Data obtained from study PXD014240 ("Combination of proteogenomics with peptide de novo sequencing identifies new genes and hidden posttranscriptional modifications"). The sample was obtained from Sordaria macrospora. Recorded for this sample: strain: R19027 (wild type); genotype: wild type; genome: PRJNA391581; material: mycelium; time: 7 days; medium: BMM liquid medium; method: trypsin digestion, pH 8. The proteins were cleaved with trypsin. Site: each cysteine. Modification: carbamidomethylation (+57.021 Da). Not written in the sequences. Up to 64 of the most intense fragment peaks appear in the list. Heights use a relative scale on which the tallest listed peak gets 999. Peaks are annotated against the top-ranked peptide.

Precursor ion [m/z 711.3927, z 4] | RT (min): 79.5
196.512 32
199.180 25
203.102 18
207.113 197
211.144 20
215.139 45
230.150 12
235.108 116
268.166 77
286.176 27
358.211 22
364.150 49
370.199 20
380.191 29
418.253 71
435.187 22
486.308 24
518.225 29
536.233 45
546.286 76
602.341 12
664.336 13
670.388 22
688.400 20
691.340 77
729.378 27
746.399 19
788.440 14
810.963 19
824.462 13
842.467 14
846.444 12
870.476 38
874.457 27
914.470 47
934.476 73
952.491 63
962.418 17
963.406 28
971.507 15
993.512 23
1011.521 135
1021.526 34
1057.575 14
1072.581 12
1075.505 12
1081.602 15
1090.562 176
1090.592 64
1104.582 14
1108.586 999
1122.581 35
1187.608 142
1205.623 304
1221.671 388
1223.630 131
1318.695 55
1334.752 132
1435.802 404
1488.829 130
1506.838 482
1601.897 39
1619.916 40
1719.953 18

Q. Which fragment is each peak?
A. 418.253 y3 +SRR, 914.470 y8, 1011.521 y9 +P, 1108.586 y10 +P, 370.199 y10(3+), 1221.671 y11 +I, 1334.752 y12 +L, 1435.802 y13 +T, 1506.838 y14 +A, 1619.916 y15 +I, 235.108 b2 +SF, 364.150 b3 +E, 435.187 b4 +A, 536.233 b5 +T, 664.336 b6 +K, 874.457 b8 +PL, 1021.526 b9 +F, 1122.581 b10 +T, 1223.630 b11 +T, 1057.575 b20(2+), 993.512 y9-H2O, 546.286 y10-NH3(2+), 1488.829 y14-H2O, 1601.897 y15-H2O, 1081.602 y20-NH3(2+), 518.225 b5-H2O, 1104.582 b10-H2O, 1205.623 b11-H2O, 1318.695 b12-H2O, 207.113 a2, 203.102 TT internal, 211.144 PL internal, 215.139 TI internal, 230.150 TK internal, 268.166 TIA-H2O internal, 286.176 TIA internal, 358.211 PLF internal, 380.191 PPGQ internal, 486.308 KPLF internal

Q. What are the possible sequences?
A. SFEATKPLFTTIATLIPPGQPVDSRR
Confidence in the match: 99%